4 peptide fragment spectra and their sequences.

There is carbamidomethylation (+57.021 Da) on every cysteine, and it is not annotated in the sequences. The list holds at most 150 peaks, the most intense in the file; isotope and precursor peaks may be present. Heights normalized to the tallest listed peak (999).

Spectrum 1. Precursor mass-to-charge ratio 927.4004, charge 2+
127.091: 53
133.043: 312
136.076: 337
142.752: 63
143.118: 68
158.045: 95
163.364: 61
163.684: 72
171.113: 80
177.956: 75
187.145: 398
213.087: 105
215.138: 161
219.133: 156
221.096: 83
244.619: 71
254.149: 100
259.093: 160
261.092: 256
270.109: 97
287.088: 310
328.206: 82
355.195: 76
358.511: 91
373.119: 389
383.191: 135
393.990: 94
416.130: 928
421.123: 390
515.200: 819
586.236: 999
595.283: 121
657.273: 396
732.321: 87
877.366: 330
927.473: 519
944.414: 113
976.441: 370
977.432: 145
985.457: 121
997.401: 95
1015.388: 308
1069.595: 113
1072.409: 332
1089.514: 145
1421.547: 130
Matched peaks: 219.13 y2 +LS, 261.09 b2 +ME, 421.12 b3 +C, 1015.39 b9, 1072.41 b10 +G, 1421.55 b13 +YEG, 133.04 immonium C(cam), 136.08 immonium Y
Top candidate: MECPDPDGLGYEGLTLS 90%
PTMs: only the fixed ones
Neutral mass: 1852.786 Da
Order taken from the database: M1-E2, P4-L9, Y11-G13, L14-T15, L16-S17

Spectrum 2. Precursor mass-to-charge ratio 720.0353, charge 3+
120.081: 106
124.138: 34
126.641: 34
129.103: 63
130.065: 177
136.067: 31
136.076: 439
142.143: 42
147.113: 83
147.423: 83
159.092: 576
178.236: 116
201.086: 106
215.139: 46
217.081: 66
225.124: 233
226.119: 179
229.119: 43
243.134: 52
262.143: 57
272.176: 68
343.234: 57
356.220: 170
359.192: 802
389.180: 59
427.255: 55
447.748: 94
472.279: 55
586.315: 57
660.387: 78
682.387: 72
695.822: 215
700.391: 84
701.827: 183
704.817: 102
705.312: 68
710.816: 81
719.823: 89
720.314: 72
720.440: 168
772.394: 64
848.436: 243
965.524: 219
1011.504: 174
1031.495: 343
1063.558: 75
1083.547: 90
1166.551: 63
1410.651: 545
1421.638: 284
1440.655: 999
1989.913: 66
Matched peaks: 147.11 y1 +K, 262.14 y2 +D, 359.19 y3 +P, 472.28 y4 +I, 1031.50 y9, 243.13 b2 +EI, 700.39 b6, 129.10 y1-H2O, 225.12 b2-H2O, 682.39 b6-H2O, 215.14 a2, 343.23 a3, 159.09 immonium W
Top candidate: EIKDTIQWLDSEEVIPDK 90%
PTMs: none
Neutral mass: 2157.084 Da
Order taken from the database: E1-I2, K3-I6, Q7-L9, D10-V14

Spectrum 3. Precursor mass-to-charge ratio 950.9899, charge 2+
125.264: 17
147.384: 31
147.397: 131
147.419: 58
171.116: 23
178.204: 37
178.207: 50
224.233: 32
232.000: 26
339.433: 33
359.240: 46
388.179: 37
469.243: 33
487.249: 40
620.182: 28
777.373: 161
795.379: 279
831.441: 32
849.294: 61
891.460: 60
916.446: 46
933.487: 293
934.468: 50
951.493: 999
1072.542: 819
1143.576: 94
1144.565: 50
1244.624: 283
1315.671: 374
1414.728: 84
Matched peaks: 359.24 y3 +ALR, 831.44 y8, 1072.54 y11 +PGS, 1143.58 y12 +A, 1244.62 y13 +T, 1315.67 y14 +A, 1414.73 y15 +V, 487.25 b6, 469.24 b6-H2O
Top candidate: VSSAAAVATAPGSSAQADALR 90%
PTMs: none
Neutral mass: 1899.965 Da
Order taken from the database: V1-A6, P11-S13, S14-D18, A19-R21

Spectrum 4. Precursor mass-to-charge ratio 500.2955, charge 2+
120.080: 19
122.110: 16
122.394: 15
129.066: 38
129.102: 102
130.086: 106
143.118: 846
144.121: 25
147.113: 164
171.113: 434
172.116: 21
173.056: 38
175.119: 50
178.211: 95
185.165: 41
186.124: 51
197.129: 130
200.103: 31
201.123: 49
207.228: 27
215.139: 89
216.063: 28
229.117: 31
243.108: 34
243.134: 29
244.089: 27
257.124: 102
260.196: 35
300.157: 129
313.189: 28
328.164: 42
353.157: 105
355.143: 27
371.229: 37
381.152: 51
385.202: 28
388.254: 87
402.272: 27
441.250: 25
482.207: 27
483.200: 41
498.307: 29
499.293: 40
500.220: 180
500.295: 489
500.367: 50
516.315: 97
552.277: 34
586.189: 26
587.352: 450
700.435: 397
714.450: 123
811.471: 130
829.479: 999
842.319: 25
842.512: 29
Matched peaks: 147.11 y1 +K, 260.20 y2 +L, 388.25 y3 +Q, 516.32 y4 +Q, 587.35 y5 +A, 700.44 y6 +L, 829.48 y7 +E, 171.11 b2 +AV, 300.16 b3 +E, 129.10 y1-H2O, 130.09 y1-NH3, 371.23 y3-NH3, 498.31 y4-H2O, 811.47 y7-H2O, 143.12 a2, 500.30 prec(2+), 200.10 internal AQ, 201.12 internal VE-CO, 215.14 internal EL-CO, 229.12 internal VE, 243.13 internal EL, 257.12 internal QQ, 313.19 internal LAQ, 328.16 internal AQQ, 144.12 a2 M+1, 172.12 b2 M+1
Top candidate: AVELAQQLK 99%
PTMs: none
Neutral mass: 998.576 Da
Order taken from the database: A1-V2

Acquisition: Species listed for the study: Spodoptera frugiperda and Trichoplusia ni. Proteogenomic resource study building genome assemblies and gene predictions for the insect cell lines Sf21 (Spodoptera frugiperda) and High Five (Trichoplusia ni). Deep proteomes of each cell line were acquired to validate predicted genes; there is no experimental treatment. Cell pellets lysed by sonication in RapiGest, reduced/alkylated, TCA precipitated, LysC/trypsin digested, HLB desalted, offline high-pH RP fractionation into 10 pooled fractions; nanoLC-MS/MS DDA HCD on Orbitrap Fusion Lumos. The digesting enzyme was trypsin. Processing: isotope clusters collapsed and converted to charge 1; other peaks left as measured.